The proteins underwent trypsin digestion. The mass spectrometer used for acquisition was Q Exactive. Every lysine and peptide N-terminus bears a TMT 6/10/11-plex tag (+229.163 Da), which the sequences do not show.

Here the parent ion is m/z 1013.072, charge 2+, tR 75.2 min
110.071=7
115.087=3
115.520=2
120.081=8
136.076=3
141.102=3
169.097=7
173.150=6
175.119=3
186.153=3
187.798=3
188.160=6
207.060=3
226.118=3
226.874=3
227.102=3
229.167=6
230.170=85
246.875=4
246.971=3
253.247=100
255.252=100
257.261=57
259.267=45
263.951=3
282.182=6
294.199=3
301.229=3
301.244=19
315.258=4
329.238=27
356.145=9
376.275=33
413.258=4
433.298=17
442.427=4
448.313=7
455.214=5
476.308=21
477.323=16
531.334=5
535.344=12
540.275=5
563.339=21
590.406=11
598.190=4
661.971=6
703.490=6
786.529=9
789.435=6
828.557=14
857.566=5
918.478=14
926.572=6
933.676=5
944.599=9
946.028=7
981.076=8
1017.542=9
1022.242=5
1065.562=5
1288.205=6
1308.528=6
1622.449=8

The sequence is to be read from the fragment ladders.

Precursor at m/z 1013.072 and 2+, hence neutral mass 2024.129 Da.

The y ions, taken from the C-terminus, build up from water plus a proton (19.018):
y1 376.275: +357.257 = K(+229.16)
y2 477.323: +101.048 = T
y3 590.406: +113.083 = L/I
y4 703.490: +113.084 = L/I
Whole peptide (MH+) minus the last y ion: 1321.65 = an unread stretch

The b-ion series, read from the N-terminus, with a start of 1.007 (one proton):
b1 329.238: +328.231 = V with the terminal +229.16
b2 476.308: +147.070 = F
b3 563.339: +87.031 = S
b5 789.435: +226.096 = a gap consistent with E + P
b6 918.478: +129.043 = E
b7 1017.542: +99.064 = V

Across the two ladders, b 1017.542 to the complement of y 703.490: 305.11 = an unread stretch

Putting the steps together: VFS<226.096>EV<305.11>LLTK. This is not a full sequence. Each L may be isoleucine.

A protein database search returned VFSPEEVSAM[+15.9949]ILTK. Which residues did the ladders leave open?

The gap of 226.096 is PE, calculated 226.095.
The gap of 305.11 is SAM[+15.9949], calculated 305.105.
Peptide mass: 2024.127 Da (calculated).

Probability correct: 0.99
Peak assignments:
immonium F: 120.081
tag ion: 230.170
a1: 301.244
b1: 329.238
int PEE: 356.145
y1: 376.275
a2: 448.313
int PEEV: 455.214
b2: 476.308
y2: 477.323
a3: 535.344
b3: 563.339
y3: 590.406
y4: 703.490
y5-CH4SO: 786.529
b5: 789.435
y6-CH4SO: 857.566
b6: 918.478
y7-CH4SO: 944.599
precursor-CH4SO++: 981.076
b7: 1017.542